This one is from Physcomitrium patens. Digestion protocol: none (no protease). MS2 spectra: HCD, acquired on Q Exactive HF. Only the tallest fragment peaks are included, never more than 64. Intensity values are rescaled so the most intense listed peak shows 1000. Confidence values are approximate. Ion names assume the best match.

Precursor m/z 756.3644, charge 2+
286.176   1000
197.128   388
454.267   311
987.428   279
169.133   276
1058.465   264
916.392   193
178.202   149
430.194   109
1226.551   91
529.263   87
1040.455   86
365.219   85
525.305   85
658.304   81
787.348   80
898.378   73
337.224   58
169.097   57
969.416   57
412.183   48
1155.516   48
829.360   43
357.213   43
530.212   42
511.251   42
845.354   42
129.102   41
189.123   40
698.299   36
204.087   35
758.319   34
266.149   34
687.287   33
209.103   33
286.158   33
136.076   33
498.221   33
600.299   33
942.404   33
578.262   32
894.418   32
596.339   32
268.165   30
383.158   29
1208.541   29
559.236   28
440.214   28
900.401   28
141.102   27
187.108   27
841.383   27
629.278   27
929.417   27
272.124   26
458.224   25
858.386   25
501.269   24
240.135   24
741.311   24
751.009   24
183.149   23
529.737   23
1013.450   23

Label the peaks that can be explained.
y(2) (189.123), y(3) (286.176), y(4) (357.213), y(5) (454.267), y(6) (525.305), y(7) (596.339), b(5) (430.194), b(6) (529.263), b(7) (658.304), b(8) (787.348), b(9) (916.392), b(10) (987.428), b(11) (1058.465), b(12) (1155.516), b(13) (1226.551), y(3)-H2O (268.165), b(5)-H2O (412.183), b(6)-H2O (511.251), b(9)-H2O (898.378), b(10)-H2O (969.416), b(11)-H2O (1040.455), b(13)-H2O (1208.541), a(6) (501.269), internal-AP-CO (141.102), internal-AP (169.097), internal-PV-CO (169.133), internal-PV (197.128), internal-AAP (240.135), internal-PAP (266.149), internal-EAA (272.124), internal-PAPV (365.219)

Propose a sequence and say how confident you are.
AASAEVEEEAAPAPVA, 99%